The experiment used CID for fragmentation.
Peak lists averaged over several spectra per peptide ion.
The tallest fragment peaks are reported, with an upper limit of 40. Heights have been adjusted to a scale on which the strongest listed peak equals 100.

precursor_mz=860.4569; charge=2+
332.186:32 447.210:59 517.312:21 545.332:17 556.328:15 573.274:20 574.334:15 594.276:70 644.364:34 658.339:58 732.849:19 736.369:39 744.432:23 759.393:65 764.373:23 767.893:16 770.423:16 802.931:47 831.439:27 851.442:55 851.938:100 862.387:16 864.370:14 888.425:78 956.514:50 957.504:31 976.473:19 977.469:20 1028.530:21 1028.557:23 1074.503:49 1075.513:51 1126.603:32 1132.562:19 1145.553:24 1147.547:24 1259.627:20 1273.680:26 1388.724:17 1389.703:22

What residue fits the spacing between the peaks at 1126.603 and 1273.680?
Here the gap is 147.077, a match for phenylalanine (F) with its residue mass of 147.068.

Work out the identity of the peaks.
332.186 -> y(3)+ | 447.210 -> y(4)+ | 594.276 -> y(5)+ | 744.432 -> b(6)+ | 764.373 -> y(7)+ | 802.931 -> y(14)++ | 851.442 -> precursor-H2O++ | 851.938 -> precursor-NH3++ | 862.387 -> y(8)-NH3+ | 956.514 -> b(8)+ | 957.504 -> b(8)+ iso1 | 976.473 -> y(9)+ | 977.469 -> y(9)+ iso1 | 1126.603 -> b(10)+ | 1132.562 -> y(10)+ | 1273.680 -> b(11)+ | 1388.724 -> b(12)+

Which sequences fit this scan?
DLLFVRPDAVFN[Deamidated]GQK
Estimated confidence: 0.98
Other contenders: none

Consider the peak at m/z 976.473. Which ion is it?
The identity of the m/z 976.473 peak is y(9)+: the last 9 residues (PDAVFNGQK), charge 1+.

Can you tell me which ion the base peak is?
m/z: 851.938 | Ion: precursor-NH3++ | Description: the whole peptide after loss of ammonia

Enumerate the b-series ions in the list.
b6, b8, b10, b11 and b12.